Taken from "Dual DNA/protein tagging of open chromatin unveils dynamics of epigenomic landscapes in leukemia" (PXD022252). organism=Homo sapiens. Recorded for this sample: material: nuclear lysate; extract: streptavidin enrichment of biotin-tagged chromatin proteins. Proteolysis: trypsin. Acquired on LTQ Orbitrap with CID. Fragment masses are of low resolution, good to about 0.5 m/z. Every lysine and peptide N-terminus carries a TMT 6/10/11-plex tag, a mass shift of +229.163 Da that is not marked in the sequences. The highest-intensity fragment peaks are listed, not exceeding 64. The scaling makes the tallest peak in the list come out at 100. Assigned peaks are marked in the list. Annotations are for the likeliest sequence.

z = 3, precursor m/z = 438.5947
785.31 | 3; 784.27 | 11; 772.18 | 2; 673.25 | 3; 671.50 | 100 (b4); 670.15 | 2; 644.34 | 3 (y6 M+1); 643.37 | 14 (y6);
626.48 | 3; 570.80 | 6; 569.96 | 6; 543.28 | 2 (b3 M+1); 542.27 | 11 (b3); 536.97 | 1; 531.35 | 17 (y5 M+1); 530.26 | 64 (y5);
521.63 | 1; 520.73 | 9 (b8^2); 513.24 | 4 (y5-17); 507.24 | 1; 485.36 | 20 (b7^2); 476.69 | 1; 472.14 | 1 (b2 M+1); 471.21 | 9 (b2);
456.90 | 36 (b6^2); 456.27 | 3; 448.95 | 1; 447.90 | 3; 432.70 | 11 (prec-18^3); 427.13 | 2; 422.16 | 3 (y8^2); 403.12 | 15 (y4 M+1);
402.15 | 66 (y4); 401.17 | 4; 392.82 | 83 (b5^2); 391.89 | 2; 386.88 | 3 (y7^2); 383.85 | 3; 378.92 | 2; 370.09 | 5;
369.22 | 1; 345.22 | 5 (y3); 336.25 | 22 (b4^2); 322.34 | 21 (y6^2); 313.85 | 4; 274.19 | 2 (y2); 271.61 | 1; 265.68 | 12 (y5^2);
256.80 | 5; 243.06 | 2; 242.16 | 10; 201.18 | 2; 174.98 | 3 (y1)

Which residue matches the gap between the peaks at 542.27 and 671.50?
The observed gap, 129.23, agrees with the residue mass of glutamate (E), 129.04.

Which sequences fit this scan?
{"LQAELQGAVR": 0.99}

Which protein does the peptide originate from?
E3 ubiquitin-protein ligase BRE1B (RNF40, O75150), residues 356 to 365.